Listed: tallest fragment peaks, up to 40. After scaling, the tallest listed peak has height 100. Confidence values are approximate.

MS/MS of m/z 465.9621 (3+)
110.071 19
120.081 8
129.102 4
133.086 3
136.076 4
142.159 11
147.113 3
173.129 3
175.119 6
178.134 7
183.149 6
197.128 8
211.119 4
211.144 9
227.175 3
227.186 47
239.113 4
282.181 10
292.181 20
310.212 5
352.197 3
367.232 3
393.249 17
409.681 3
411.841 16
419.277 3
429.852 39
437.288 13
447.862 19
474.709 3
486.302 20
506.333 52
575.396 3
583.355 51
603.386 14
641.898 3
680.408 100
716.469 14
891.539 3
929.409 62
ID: LPPVVPLPPPTLR (0.99)
PTMs: none
Molecular formula: C68H114N16O15
Theoretical neutral mass: 1394.8650 Da
Explained intensity: 52%
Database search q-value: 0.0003
From protein: Unconventional myosin-XVIIIa (MYO18A, Q92614)
Protein's organism: Homo sapiens
Matched peaks:
110.071 19 ?
120.081 8 ?
129.102 4 ?
133.086 3 ?
136.076 4 ?
142.159 11 ?
147.113 3 ?
173.129 3 ?
175.119 6 y1
178.134 7 ?
183.149 6 a2
197.128 8 int PV
211.119 4 ?
211.144 9 b2
227.175 3 ?
227.186 47 ?
239.113 4 ?
282.181 10 ?
292.181 20 y5(2+)
310.212 5 int VPL
352.197 3 ?
367.232 3 ?
393.249 17 int PPVV
409.681 3 ?
411.841 16 ?
419.277 3 ?
429.852 39 ?
437.288 13 ?
447.862 19 ?
474.709 3 ?
486.302 20 y4
506.333 52 b5
575.396 3 ?
583.355 51 y5
603.386 14 b6
641.898 3 y12(2+)
680.408 100 y6
716.469 14 b7
891.539 3 ?
929.409 62 ?

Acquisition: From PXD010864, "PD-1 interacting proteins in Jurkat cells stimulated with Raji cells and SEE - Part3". Source species: Homo sapiens. Experimental condition: strain: Jurkat T cells with Raji B cells; material: cell lysate; extract: Strep-Tactin affinity purification of PD-1 complexes. Cleaved with trypsin. Measured on Orbitrap Fusion Lumos. Note that fragments of known charge are reported as if singly charged.